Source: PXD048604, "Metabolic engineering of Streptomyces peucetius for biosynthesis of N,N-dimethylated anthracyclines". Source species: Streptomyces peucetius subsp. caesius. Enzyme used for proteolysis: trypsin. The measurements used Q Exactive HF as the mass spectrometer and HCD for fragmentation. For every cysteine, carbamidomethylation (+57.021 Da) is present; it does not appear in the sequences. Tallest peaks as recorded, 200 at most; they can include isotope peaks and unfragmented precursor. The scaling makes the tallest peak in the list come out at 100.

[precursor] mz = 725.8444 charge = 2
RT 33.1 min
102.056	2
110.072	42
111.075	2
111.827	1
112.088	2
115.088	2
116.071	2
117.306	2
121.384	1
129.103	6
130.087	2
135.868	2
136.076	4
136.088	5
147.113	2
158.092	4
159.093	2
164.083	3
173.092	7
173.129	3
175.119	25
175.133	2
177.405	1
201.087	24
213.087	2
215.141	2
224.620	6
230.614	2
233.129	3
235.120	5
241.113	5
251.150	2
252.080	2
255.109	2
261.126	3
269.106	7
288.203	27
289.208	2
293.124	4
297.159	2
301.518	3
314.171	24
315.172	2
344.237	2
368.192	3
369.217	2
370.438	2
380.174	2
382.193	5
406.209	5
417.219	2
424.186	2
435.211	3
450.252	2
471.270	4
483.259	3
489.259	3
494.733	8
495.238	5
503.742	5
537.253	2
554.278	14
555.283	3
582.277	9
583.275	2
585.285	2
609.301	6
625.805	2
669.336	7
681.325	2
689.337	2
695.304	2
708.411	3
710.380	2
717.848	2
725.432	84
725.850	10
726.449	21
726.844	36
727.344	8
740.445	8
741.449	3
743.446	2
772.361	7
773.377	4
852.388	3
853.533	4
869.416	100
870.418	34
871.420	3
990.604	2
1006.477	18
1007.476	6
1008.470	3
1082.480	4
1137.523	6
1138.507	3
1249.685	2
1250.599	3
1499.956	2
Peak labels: 175.119 y1, 609.301 y5, 772.361 y6, 869.416 y7, 435.211 y7²⁺, 1006.477 y8, 503.742 y8²⁺, 1137.523 y9, 1250.599 y10, 625.805 y10²⁺, 201.087 b2, 314.171 b3, 582.277 b5, 158.092 y1-NH3, 852.388 y7-NH3, 494.733 y8-H2O²⁺, 681.325 y11-H2O²⁺, 173.092 a2, 554.278 a5, 233.129 internal-PY-CO, 235.120 internal-HP, 241.113 internal-MH-CO, 261.126 internal-PY, 269.106 internal-MH, 382.193 internal-LMH, 424.186 internal-PYY, 695.304 internal-PYYAAE, 102.056 Imm-E, 110.072 Imm-H, 112.088 Imm-R-NH3, 136.076 Imm-Y, 111.075 Imm-H+i, 315.172 b3+i, 495.238 y8-H2O²⁺+i, 555.283 a5+i, 583.275 b5+i, 870.418 y7+i, 871.420 y7+2i, 1007.476 y8+i
Potential peptides:
- AELMHPYYAAER (confident)
Modifications: none
Monoisotopic mass: 1449.6711 Da
Error: +2.2 ppm
Intensity explained: 55%
Cleavages seen: 7 of 11
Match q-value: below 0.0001
Measured neutral mass: 1449.674 Da